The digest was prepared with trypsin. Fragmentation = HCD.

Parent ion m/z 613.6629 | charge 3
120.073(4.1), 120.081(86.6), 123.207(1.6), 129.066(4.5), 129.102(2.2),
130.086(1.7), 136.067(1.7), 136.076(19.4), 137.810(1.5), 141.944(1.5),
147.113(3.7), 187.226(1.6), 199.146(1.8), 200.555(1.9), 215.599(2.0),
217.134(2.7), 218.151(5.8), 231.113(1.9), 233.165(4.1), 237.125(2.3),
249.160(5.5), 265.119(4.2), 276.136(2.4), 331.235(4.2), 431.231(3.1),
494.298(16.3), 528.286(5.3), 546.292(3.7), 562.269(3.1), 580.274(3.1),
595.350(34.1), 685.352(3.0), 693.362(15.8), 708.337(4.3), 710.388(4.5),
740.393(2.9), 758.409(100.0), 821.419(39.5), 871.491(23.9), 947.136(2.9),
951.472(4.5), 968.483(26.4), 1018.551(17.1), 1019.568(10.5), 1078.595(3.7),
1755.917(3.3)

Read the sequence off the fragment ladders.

The precursor at m/z 613.6629 with charge 3+ has a neutral mass of 1837.967 Da.

y ladder (C-terminus first), start = water + proton (19.018):
y1 147.113: +128.095 = K
y2 218.151: +71.038 = A
y3 331.235: +113.084 = L/I
y4 494.298: +163.063 = Y
y5 595.350: +101.052 = T
y6 758.409: +163.059 = Y
y7 871.491: +113.082 = L/I
y8 1018.551: +147.060 = F
Whole peptide (MH+) minus the last y ion: 820.42 = a stretch that the mass alone does not identify

The b-ion series, read from the N-terminus, with a start of 1.007 (one proton):
b? 546.292: +545.285 = a stretch that the mass alone does not identify
b? 693.362: +147.070 = F
b? 821.419: +128.057 = Q
b? 968.483: +147.064 = F

Sequence with mass gaps: (545.285 Da)FQFLYTYLAK. L = Leu or Ile.

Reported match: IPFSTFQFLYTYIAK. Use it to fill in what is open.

545.285 = IPFST (calculated 545.285)
Total: 1837.965 Da calculated, 1837.967 Da from the precursor.

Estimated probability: 99%
Fragment matches: y1 = 147.113 | y2 = 218.151 | y3 = 331.235 | y4 = 494.298 | y5 = 595.350 | y6 = 758.409 | y7 = 871.491 | y8 = 1018.551 | b5 = 546.292 | b6 = 693.362 | b7 = 821.419 | b8 = 968.483 | y1-H2O = 129.102 | y1-NH3 = 130.086 | y6-H2O = 740.393 | b5-H2O = 528.286 | b8-NH3 = 951.472 | int(YT-CO) = 237.125 | int(YT) = 265.119 | int(FQ) = 276.136 | int(PFSTF) = 580.274 | int(PFSTFQ) = 708.337 | F immonium = 120.081 | Y immonium = 136.076